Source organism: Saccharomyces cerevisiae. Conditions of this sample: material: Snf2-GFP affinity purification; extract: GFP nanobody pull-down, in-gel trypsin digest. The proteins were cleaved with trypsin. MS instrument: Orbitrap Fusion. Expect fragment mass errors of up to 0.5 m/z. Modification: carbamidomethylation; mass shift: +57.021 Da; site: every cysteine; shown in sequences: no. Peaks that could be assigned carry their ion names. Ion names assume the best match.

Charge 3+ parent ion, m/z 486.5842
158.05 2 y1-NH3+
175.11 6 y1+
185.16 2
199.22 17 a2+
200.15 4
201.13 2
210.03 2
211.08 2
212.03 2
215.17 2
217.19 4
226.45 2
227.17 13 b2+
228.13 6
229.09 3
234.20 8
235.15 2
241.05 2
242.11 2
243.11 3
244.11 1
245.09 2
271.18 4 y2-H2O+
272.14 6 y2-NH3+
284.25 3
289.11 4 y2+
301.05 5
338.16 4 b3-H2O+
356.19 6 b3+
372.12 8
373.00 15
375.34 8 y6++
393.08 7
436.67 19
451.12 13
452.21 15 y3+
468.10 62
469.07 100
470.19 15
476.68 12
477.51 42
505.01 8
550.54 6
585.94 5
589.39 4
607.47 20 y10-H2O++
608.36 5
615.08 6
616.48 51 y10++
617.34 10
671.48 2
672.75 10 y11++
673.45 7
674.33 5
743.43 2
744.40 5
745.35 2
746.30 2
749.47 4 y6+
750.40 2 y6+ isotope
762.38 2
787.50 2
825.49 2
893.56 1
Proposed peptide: LLEEHSPSLYNR [very high]
Mods: none
Molecular formula: C64H100N18O21
Theoretical neutral mass: 1456.7310 Da
Mass error: -0.2 ppm
Explained intensity: 29%
Backbone bonds with an ion: 7 of 11
From protein: GTPase-activating protein GYP5 (GYP5, Q12344)
Observed mass: 1456.731 Da
Order not fixed by the main ion series: E4-S6, P7-L9